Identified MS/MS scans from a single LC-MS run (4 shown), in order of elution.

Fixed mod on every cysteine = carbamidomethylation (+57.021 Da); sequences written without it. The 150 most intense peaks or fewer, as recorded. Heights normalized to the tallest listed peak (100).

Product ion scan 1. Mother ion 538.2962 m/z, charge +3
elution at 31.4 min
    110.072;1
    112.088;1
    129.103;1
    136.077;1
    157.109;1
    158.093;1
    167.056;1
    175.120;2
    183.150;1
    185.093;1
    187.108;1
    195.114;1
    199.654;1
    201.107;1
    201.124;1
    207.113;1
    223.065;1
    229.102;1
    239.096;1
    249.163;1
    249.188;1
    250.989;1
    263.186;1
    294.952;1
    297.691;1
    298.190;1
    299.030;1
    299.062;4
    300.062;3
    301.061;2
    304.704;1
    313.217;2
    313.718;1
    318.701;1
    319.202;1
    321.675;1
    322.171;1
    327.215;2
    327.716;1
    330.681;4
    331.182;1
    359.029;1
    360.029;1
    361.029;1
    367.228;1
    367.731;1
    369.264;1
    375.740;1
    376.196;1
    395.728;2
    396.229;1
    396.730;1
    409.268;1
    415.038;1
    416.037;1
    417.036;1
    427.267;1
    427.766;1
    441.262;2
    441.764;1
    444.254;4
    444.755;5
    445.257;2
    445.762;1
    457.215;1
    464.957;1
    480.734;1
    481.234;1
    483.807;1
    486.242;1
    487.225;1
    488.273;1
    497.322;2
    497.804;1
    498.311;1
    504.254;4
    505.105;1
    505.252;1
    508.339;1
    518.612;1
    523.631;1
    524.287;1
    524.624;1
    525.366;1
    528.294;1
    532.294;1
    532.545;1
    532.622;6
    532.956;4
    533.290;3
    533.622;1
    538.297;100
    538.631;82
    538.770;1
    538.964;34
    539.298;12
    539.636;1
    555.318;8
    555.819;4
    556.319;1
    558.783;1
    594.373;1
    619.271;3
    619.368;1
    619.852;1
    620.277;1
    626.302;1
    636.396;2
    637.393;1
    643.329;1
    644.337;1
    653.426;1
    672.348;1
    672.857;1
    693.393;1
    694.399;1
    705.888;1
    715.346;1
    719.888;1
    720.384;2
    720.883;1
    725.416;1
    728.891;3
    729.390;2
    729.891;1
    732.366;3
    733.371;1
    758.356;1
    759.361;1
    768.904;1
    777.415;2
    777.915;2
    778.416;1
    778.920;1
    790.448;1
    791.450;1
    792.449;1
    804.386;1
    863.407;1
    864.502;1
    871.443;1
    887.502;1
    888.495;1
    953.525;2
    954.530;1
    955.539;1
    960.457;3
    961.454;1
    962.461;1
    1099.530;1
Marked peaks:
m/z 175.120: y_1
m/z 376.196: y_3
m/z 504.254: y_4
m/z 732.366: y_6
m/z 863.407: y_7
m/z 960.457: y_8
m/z 480.734: y_8^2
m/z 728.891: y_12^2
m/z 157.109: b_2^2
m/z 525.366: b_4
m/z 263.186: b_4^2
m/z 653.426: b_5
m/z 327.215: b_5^2
m/z 375.740: b_6^2
m/z 441.262: b_7^2
m/z 497.804: b_8^2
m/z 555.318: b_9^2
m/z 719.888: b_12^2
m/z 158.093: y_1-NH3
m/z 486.242: y_4-H2O
m/z 487.225: y_4-NH3
m/z 715.346: y_6-NH3
m/z 720.384: y_12-NH3^2
m/z 409.268: b_3-NH3
m/z 508.339: b_4-NH3
m/z 636.396: b_5-NH3
m/z 318.701: b_5-NH3^2
m/z 367.228: b_6-NH3^2
m/z 532.294: prec-H2O^3
m/z 532.622: prec-NH3^3
m/z 538.297: prec^3
m/z 201.107: internal PM-CO
m/z 229.102: internal PM
m/z 369.264: internal RIV
m/z 457.215: internal PMID
m/z 497.322: internal RIVQ
m/z 112.088: imm. R-NH3
m/z 319.202: b_5-NH3^2 13C
m/z 327.716: b_5^2 13C
m/z 367.731: b_6-NH3^2 13C
m/z 441.764: b_7^2 13C
m/z 481.234: y_8^2 13C
m/z 505.252: y_4 13C
m/z 532.956: prec-NH3^3 13C
m/z 533.290: prec-NH3^3 13C2
m/z 533.622: prec-NH3^3 13C3
m/z 538.631: prec^3 13C
m/z 538.964: prec^3 13C2
m/z 539.298: prec^3 13C3
m/z 555.819: b_9^2 13C
m/z 556.319: b_9^2 13C2
m/z 720.883: y_12-NH3^2 13C
m/z 729.390: y_12^2 13C
m/z 729.891: y_12^2 13C2
m/z 733.371: y_6 13C
m/z 961.454: y_8 13C
m/z 962.461: y_8 13C2
Top hit: RRIVQPMIDQSNR
Posterior probability: 99%
Error: +2.5 ppm
Residues the ladder does not order: I3-V4, S11-N12

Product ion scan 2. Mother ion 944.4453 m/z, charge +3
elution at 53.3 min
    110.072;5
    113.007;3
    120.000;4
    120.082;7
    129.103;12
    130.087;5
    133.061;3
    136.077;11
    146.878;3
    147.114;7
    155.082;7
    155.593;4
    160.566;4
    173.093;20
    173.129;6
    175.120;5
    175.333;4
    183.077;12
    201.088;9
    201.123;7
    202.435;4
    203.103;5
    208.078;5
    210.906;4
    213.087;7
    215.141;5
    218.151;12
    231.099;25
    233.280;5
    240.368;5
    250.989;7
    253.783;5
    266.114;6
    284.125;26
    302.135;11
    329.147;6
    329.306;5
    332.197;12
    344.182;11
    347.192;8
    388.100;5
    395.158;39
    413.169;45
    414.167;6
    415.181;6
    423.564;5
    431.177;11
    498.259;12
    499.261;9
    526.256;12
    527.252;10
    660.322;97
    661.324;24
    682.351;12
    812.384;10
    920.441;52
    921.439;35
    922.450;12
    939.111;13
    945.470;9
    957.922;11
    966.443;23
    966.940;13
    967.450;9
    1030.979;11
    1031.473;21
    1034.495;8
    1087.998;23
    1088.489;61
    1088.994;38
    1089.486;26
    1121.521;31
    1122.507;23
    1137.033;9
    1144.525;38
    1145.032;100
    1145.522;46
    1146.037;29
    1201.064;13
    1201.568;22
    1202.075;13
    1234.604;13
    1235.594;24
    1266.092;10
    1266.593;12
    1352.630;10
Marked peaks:
m/z 147.114: y_1
m/z 218.151: y_2
m/z 347.192: y_3
m/z 660.322: y_6
m/z 920.441: y_8
m/z 1034.495: y_9
m/z 1121.521: y_10
m/z 1234.604: y_11
m/z 966.443: y_16^2
m/z 1030.979: y_17^2
m/z 1087.998: y_18^2
m/z 1144.525: y_19^2
m/z 1201.064: y_20^2
m/z 201.088: b_2
m/z 302.135: b_3
m/z 431.177: b_4
m/z 129.103: y_1-H2O
m/z 130.087: y_1-NH3
m/z 201.123: y_2-NH3
m/z 957.922: y_16-NH3^2
m/z 183.077: b_2-H2O
m/z 284.125: b_3-H2O
m/z 413.169: b_4-H2O
m/z 526.256: b_5-H2O
m/z 173.093: a_2
m/z 203.103: internal TE-CO
m/z 213.087: internal TE-H2O
m/z 231.099: internal TE
m/z 344.182: internal TEI
m/z 110.072: imm. H
m/z 120.082: imm. F
m/z 136.077: imm. Y
m/z 661.324: y_6 13C
m/z 921.439: y_8 13C
m/z 922.450: y_8 13C2
m/z 966.940: y_16^2 13C
m/z 967.450: y_16^2 13C2
m/z 1031.473: y_17^2 13C
m/z 1145.032: y_19^2 13C
m/z 1201.568: y_20^2 13C
m/z 1202.075: y_20^2 13C2
Top hit: Q(deam)ATEILNEYFYSHLSNPYPSEEAK
Posterior probability: 99%
Error: +5.9 ppm
Residues the ladder does not order: Q1-A2, Y9-H13, P17-Y18, P19-E21

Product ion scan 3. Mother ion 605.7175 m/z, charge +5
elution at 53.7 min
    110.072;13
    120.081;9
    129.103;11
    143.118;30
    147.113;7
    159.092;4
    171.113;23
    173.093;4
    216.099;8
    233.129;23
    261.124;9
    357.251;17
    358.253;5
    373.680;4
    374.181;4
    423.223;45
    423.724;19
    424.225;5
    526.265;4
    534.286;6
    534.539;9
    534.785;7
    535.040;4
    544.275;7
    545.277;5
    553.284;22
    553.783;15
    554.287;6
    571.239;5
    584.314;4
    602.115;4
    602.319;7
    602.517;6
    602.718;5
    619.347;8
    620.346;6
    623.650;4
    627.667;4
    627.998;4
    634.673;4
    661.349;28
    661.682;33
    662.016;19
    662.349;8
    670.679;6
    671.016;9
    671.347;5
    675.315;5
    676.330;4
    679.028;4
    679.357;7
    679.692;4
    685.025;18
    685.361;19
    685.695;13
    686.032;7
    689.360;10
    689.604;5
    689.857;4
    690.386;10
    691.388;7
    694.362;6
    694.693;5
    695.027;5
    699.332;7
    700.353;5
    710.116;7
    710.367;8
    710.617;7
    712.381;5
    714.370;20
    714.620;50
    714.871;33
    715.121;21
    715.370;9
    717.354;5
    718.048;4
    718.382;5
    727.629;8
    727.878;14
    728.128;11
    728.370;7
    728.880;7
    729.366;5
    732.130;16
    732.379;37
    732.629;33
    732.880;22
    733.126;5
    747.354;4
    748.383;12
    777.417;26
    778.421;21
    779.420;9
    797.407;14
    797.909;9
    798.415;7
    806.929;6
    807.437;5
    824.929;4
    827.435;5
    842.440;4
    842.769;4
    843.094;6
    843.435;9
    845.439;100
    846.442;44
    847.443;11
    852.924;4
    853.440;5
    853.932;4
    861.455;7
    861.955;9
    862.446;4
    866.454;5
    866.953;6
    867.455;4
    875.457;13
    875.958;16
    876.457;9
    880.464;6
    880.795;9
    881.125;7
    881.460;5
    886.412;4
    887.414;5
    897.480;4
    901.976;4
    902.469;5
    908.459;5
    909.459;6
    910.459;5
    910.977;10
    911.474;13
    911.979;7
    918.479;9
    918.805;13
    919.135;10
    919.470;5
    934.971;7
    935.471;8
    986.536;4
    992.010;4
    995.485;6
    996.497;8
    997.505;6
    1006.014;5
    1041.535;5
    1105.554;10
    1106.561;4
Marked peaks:
m/z 147.113: y_1
m/z 661.349: y_5
m/z 748.383: y_6
m/z 845.439: y_7
m/z 423.223: y_7^2
m/z 1105.554: y_9
m/z 553.284: y_9^2
m/z 797.407: y_13^2
m/z 934.971: y_15^2
m/z 623.650: y_15^3
m/z 880.464: y_21^3
m/z 918.479: y_22^3
m/z 171.113: b_2
m/z 129.103: y_1-H2O
m/z 827.435: y_7-H2O
m/z 544.275: y_9-H2O^2
m/z 852.924: y_14-NH3^2
m/z 143.118: a_2
m/z 602.115: prec-H2O^5
m/z 602.319: prec-NH3^5
m/z 571.239: internal PSEEQ
m/z 699.332: internal PSEEQK
m/z 110.072: imm. H
m/z 120.081: imm. F
m/z 159.092: imm. W
m/z 423.724: y_7^2 13C
m/z 424.225: y_7^2 13C2
m/z 553.783: y_9^2 13C
m/z 554.287: y_9^2 13C2
m/z 602.517: prec-NH3^5 13C
m/z 602.718: prec-NH3^5 13C2
m/z 662.349: y_5 13C
m/z 797.909: y_13^2 13C
m/z 798.415: y_13^2 13C2
m/z 846.442: y_7 13C
m/z 847.443: y_7 13C2
m/z 880.795: y_21^3 13C
m/z 881.125: y_21^3 13C2
m/z 881.460: y_21^3 13C3
m/z 918.805: y_22^3 13C
m/z 919.135: y_22^3 13C2
m/z 919.470: y_22^3 13C3
m/z 935.471: y_15^2 13C
m/z 1106.561: y_9 13C
Top hit: VATNIMRAWLFQHLTHPYPSEEQKK
Posterior probability: 90%
Error: +2.4 ppm
Residues the ladder does not order: V1-A2, I5-L10, F11-Q12, H13-H16, P17-Y18, E21-K24

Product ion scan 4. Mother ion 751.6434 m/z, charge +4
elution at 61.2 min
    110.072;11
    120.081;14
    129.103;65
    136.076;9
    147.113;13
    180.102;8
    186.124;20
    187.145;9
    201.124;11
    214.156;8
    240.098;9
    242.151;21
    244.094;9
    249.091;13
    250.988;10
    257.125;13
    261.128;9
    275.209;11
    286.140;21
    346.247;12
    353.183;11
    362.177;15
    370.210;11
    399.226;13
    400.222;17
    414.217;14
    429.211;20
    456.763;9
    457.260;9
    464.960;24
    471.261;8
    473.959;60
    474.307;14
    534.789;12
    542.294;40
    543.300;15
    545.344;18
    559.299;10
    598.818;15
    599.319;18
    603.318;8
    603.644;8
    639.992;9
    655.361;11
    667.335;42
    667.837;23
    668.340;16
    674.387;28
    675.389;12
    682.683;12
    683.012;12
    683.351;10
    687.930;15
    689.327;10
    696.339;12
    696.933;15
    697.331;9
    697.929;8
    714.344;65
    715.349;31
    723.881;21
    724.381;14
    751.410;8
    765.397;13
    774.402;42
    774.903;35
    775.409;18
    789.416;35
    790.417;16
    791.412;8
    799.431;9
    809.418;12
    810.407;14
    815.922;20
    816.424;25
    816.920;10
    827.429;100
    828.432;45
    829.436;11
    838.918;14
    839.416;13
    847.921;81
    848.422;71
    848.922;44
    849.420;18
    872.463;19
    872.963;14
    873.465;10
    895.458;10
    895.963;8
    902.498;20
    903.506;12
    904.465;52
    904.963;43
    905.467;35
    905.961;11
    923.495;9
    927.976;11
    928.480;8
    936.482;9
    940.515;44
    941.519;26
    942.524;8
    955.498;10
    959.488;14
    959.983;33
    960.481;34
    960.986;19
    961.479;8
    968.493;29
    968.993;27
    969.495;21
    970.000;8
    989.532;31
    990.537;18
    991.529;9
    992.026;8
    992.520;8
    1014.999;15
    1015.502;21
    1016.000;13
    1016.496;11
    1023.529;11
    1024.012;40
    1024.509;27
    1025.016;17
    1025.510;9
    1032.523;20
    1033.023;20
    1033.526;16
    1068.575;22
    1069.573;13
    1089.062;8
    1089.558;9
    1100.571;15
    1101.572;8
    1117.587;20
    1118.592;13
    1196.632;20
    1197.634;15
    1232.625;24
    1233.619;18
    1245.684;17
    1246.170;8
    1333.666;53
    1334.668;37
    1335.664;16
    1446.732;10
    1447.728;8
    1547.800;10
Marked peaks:
m/z 147.113: y_1
m/z 275.209: y_2
m/z 346.247: y_3
m/z 474.307: y_4
m/z 545.344: y_5
m/z 674.387: y_6
m/z 789.416: y_7
m/z 902.498: y_8
m/z 989.532: y_9
m/z 1117.587: y_10
m/z 559.299: y_10^2
m/z 1232.625: y_11
m/z 1333.666: y_12
m/z 667.335: y_12^2
m/z 723.881: y_13^2
m/z 1547.800: y_14
m/z 774.402: y_14^2
m/z 847.921: y_15^2
m/z 904.465: y_16^2
m/z 603.318: y_16^3
m/z 968.493: y_17^2
m/z 1032.523: y_18^2
m/z 1089.062: y_19^2
m/z 186.124: b_2
m/z 429.211: b_4
m/z 542.294: b_5
m/z 599.319: b_6
m/z 714.344: b_7
m/z 827.429: b_8
m/z 414.217: b_8^2
m/z 940.515: b_9
m/z 1068.575: b_10
m/z 534.789: b_10^2
m/z 1196.632: b_11
m/z 598.818: b_11^2
m/z 655.361: b_12^2
m/z 129.103: y_1-H2O
m/z 1100.571: y_10-NH3
m/z 765.397: y_14-H2O^2
m/z 815.922: y_15-CH4SO^2
m/z 838.918: y_15-H2O^2
m/z 872.463: y_16-CH4SO^2
m/z 895.458: y_16-H2O^2
m/z 959.488: y_17-H2O^2
m/z 959.983: y_17-NH3^2
m/z 1024.012: y_18-NH3^2
m/z 696.339: b_7-H2O
m/z 809.418: b_8-H2O
m/z 810.407: b_8-NH3
m/z 923.495: b_9-NH3
m/z 799.431: a_8
m/z 201.124: internal SL
m/z 214.156: internal LQ-CO
m/z 242.151: internal LQ
m/z 244.094: internal QD
m/z 249.091: internal M(ox)T
m/z 257.125: internal QQ
m/z 261.128: internal IM(ox)
m/z 286.140: internal DIG
m/z 362.177: internal IM(ox)T
m/z 370.210: internal LQQ
m/z 399.226: internal IGDI
m/z 543.300: b_5 13C
m/z 667.837: y_12^2 13C
m/z 668.340: y_12^2 13C2
m/z 675.389: y_6 13C
m/z 715.349: b_7 13C
m/z 724.381: y_13^2 13C
m/z 774.903: y_14^2 13C
m/z 775.409: y_14^2 13C2
m/z 790.417: y_7 13C
m/z 816.424: y_15-CH4SO^2 13C
m/z 816.920: y_15-CH4SO^2 13C2
m/z 828.432: b_8 13C
m/z 829.436: b_8 13C2
m/z 839.416: y_15-H2O^2 13C
m/z 848.422: y_15^2 13C
m/z 848.922: y_15^2 13C2
m/z 849.420: y_15^2 13C3
m/z 872.963: y_16-CH4SO^2 13C
m/z 873.465: y_16-CH4SO^2 13C2
m/z 895.963: y_16-H2O^2 13C
m/z 903.506: y_8 13C
m/z 904.963: y_16^2 13C
m/z 905.467: y_16^2 13C2
m/z 905.961: y_16^2 13C3
m/z 941.519: b_9 13C
m/z 942.524: b_9 13C2
m/z 960.481: y_17-NH3^2 13C
m/z 960.986: y_17-NH3^2 13C2
m/z 968.993: y_17^2 13C
m/z 969.495: y_17^2 13C2
m/z 970.000: y_17^2 13C3
m/z 990.537: y_9 13C
m/z 1024.509: y_18-NH3^2 13C
m/z 1025.016: y_18-NH3^2 13C2
m/z 1025.510: y_18-NH3^2 13C3
m/z 1033.023: y_18^2 13C
m/z 1033.526: y_18^2 13C2
m/z 1069.573: b_10 13C
m/z 1089.558: y_19^2 13C
m/z 1101.572: y_10-NH3 13C
m/z 1118.592: y_10 13C
m/z 1197.634: b_11 13C
m/z 1233.619: y_11 13C
m/z 1334.668: y_12 13C
m/z 1335.664: y_12 13C2
Top hit: GKQDIGDILQQIM(ox)TITDQSLDEAQAKK
Posterior probability: 90%
Error: +7.1 ppm
Source protein: Pre-B-cell leukemia transcription factor 2 (PBX2, P40425)
Organism: Homo sapiens
Residues the ladder does not order: G1-K2, Q3-D4

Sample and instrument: Species: Homo sapiens. Enzymatic digestion was performed using trypsin. Fragmented using HCD.